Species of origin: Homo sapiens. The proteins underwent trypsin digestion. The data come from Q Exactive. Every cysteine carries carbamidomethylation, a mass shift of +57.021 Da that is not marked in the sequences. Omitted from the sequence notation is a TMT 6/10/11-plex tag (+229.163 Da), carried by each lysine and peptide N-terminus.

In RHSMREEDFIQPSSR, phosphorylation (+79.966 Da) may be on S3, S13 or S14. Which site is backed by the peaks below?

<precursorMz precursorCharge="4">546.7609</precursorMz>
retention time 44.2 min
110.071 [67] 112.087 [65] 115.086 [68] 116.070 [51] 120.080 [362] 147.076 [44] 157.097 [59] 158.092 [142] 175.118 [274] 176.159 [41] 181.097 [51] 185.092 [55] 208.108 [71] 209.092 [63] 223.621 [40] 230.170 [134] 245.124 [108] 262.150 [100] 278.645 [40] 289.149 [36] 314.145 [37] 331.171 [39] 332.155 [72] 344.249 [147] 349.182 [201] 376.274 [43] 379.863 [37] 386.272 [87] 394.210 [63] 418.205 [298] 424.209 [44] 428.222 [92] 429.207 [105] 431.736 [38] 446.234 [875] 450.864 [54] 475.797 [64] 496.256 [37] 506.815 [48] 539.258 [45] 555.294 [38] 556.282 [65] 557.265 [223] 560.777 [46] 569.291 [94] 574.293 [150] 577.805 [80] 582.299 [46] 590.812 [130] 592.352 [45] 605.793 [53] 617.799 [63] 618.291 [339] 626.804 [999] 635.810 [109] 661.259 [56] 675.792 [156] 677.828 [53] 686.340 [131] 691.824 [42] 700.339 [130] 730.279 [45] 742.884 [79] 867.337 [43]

With the modification at S3, the peptide reads RHS[+79.9663]MREEDFIQPSSR. Placement on S3 fits y3 at 349.182, y4 at 446.234 and b8++ at 675.792; placement on S13 does not. Looking at y3 at 349.182, y4 at 446.234 and b8++ at 675.792, the match is with S3, not with S14.

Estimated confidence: confident, 99%
Ion assignments: b8-H3PO4++ = 626.80; y4 = 446.23; imm(F) = 120.08; y1 = 175.12; y5-NH3 = 557.27; y3 = 349.18; b8++ = 675.79; y5 = 574.29; y1-NH3 = 158.09; cleaved tag = 230.17; b9-H3PO4++ = 700.34; y2-NH3 = 245.12; y4-NH3 = 429.21; y2 = 262.15; b7-H3PO4++ = 569.29; y4-H2O = 428.22; b1 = 386.27; y3-NH3 = 332.16; imm(H) = 110.07; y5-H2O = 556.28; imm(R-NH3) = 112.09; PS-CO internal = 157.10; PS internal = 185.09; b8+++ = 450.86; b3-H3PO4 = 592.35; y4++ = 223.62; y5-H2O++ = 278.65; y3-H2O = 331.17